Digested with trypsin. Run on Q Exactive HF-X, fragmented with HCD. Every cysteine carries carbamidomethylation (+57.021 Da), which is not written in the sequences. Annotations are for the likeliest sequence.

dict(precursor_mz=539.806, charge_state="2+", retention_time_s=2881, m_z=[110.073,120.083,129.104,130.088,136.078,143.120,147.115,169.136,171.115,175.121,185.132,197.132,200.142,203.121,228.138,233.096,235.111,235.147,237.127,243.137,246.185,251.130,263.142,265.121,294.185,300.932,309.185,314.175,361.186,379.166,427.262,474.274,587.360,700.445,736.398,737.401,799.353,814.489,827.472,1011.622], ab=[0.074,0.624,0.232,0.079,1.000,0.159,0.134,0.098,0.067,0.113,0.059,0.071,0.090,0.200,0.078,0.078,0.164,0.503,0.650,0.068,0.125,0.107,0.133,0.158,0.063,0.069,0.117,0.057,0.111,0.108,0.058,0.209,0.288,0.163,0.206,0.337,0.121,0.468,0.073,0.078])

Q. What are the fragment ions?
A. 136.078 -> Y immonium, 143.120 -> internal IG-CO, 171.115 -> internal IG, 175.121 -> y1, 200.142 -> internal NL-CO, 228.138 -> internal NL, 237.127 -> a2, 265.121 -> b2, 294.185 -> y5++, 361.186 -> y3, 379.166 -> b3, 474.274 -> y4, 587.360 -> y5, 700.445 -> y6, 814.489 -> y7

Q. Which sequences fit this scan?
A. TYNLLIGER [almost certain, 99%]

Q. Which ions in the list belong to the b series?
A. b2 and b3.